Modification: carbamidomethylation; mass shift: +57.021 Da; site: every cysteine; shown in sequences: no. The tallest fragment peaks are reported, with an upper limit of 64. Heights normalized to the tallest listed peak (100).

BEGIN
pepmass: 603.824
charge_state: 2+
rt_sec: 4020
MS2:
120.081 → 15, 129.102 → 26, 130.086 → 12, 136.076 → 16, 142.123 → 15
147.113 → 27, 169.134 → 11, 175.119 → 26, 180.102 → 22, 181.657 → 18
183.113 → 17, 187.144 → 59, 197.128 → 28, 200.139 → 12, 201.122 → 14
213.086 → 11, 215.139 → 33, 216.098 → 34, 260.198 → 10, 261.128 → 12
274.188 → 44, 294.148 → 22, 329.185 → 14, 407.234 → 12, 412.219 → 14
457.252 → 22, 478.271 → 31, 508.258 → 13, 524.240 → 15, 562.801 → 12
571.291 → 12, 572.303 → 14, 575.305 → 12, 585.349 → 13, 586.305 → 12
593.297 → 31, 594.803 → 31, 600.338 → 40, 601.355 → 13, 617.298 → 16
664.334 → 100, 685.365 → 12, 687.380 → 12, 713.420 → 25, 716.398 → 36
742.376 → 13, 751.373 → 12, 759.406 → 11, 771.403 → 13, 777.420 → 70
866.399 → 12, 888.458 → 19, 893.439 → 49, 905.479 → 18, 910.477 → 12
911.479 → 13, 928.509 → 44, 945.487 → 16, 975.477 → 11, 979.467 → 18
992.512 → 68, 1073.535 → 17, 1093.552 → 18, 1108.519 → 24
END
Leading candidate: LTSQIADALM[+15.9949]K [0.99]
Calculated monoisotopic mass: 1205.6326 Da | Matched intensity: 54% | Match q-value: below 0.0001 | Protein: GTP cyclohydrolase 1 (folE, P9WN57) | Location: 136-146 | Measured neutral mass: 1205.633 Da
Explained peaks:
  129.102 y1-H2O+
  130.086 y1-NH3+
  147.113 y1+
  187.144 a2+
  197.128 b2-H2O+
  215.139 b2+
  216.098 SQ internal
  261.128 LM[+15.9949] internal
  294.148 y2+
  329.185 SQI internal
  407.234 y3+
  412.219 b4-H2O+
  478.271 y4+
  593.297 y5+
  600.338 y6-CH4SO+
  664.334 y6+
  713.420 y7-CH4SO+
  759.406 y7-H2O+
  777.420 y7+
  888.458 y8-NH3+
  905.479 y8+
  928.509 y9-CH4SO+
  975.477 y9-NH3+
  992.512 y9+
  1093.552 y10+

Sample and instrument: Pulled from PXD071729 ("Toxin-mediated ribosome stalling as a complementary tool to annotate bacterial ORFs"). The sample analysed here came from Mycobacterium tuberculosis H37Rv. Cultures induced with anhydrotetracycline 36 h, labelled with azidohomoalanine 12 h; newly synthesized proteins captured on alkyne click-chemistry resin, on-column trypsin digestion; label-free LC-MS/MS on Orbitrap Eclipse. The protease here was trypsin. Acquired on Orbitrap Eclipse.